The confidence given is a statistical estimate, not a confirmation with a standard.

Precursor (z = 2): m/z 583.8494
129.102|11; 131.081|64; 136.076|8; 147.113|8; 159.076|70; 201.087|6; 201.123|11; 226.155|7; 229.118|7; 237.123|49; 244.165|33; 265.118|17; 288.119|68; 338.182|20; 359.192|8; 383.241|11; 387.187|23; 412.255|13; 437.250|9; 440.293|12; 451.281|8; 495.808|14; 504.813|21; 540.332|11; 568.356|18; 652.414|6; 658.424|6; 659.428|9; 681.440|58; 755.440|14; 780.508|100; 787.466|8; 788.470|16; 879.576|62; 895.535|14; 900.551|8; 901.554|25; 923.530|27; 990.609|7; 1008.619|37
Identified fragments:
  129.102 y1-H2O+
  131.081 a2+
  147.113 y1+
  159.076 b2+
  201.087 int(AE)
  201.123 int(EV-CO)
  226.155 y2-H2O+
  229.118 int(EV)
  244.165 y2+
  288.119 b3+
  359.192 a4+
  387.187 b4+
  412.255 y4+
  440.293 y8++
  495.808 y9-H2O++
  504.813 y9++
  540.332 y10++
  568.356 y5+
  681.440 y6+
  755.440 b7+
  780.508 y7+
  879.576 y8+
  895.535 a9+
  923.530 b9+
  990.609 y9-H2O+
  1008.619 y9+
Suggested sequence: SAEVVLRPAPK (high, 99%)
Modified residues: none | Elemental formula: C52H91N15O15 | Precursor error: +2.0 ppm | Measured neutral mass: 1165.684 Da | Termini: one end was not made by the enzyme | Order taken from the database: P8-A9

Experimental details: Conditions of this sample: organism: Metallosphaera javensis; material: whole cells; treatment: none (host monoculture). Digested with trypsin. Fragmentation by HCD; spectra measured on Orbitrap Exploris 480.